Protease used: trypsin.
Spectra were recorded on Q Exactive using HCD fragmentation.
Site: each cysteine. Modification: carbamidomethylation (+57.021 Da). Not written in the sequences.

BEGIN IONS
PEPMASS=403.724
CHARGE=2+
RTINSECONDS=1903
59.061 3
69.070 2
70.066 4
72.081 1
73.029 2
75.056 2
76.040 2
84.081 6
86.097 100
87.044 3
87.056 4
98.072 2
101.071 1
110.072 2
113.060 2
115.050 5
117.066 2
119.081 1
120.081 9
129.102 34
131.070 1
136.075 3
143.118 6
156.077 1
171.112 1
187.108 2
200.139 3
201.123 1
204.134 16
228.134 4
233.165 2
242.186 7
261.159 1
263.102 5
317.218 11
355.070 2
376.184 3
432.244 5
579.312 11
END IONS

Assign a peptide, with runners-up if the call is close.
* GGIFDLKG (confident)

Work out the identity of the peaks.
76.04 -> y1, 204.13 -> y2, 317.22 -> y3, 432.24 -> y4, 579.31 -> y5, 115.05 -> b2, 228.13 -> b3, 187.11 -> y2-NH3, 87.06 -> a2, 200.14 -> a3, 143.12 -> GI-CO internal, 171.11 -> GI internal, 233.17 -> IF-CO internal, 242.19 -> LK internal, 261.16 -> IF internal, 263.10 -> FD internal, 376.18 -> IFD internal, 84.08 -> imm(K-NH3), 86.10 -> imm(L/I), 120.08 -> imm(F)

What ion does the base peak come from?
The ion at m/z 86.097 is imm(L/I), corresponding to the immonium ion of leucine or isoleucine.

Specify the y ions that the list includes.
y1, y2, y3, y4 and y5.

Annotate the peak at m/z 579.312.
m/z: 579.312 | Ion: y5 | Description: the last 5 residues (FDLKG), charge 1+

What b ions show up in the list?
b2 and b3.